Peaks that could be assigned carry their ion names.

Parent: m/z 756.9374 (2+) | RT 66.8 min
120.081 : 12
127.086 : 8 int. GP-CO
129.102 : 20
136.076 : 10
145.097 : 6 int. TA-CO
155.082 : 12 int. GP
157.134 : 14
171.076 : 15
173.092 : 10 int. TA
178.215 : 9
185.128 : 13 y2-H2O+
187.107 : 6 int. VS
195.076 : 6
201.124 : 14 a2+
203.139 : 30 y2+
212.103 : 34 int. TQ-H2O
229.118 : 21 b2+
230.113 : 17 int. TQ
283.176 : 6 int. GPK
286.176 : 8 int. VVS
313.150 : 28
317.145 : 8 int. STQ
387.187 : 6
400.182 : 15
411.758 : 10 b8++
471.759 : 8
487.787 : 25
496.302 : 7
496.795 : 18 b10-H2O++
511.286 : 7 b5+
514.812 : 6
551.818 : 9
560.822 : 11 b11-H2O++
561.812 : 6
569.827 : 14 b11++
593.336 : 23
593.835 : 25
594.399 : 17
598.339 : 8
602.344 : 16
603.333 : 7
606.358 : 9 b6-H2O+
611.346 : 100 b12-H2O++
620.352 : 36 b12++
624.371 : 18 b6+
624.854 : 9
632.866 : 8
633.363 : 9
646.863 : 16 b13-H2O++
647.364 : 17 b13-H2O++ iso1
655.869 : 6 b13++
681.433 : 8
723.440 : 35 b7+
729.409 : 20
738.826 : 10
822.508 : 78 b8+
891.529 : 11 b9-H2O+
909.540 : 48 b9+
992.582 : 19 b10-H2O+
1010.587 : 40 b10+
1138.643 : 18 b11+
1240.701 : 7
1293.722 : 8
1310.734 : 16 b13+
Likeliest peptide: VEGPKLVVSTQTALA
Chance of being right: 99%
Other contenders: none
Modifications: none
Theoretical neutral mass: 1511.8559 Da
Mass error: +2.9 ppm
Matched intensity: 66%
Species: Bos taurus
Residues the ladder does not order: V1-E2, G3-K5, L14-A15

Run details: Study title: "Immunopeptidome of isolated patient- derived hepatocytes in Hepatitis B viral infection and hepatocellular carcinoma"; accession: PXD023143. The sample was sourced from Homo sapiens. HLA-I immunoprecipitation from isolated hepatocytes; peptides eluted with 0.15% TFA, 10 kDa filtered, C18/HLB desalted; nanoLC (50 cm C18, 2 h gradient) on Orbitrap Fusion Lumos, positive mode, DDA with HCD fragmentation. Experimental condition: extract: HLA-I bound peptides (immunoprecipitation). Was there a digestion step? No, the peptides were measured without protease treatment. For these measurements the instrument was Orbitrap Fusion Lumos and fragmentation was done by HCD.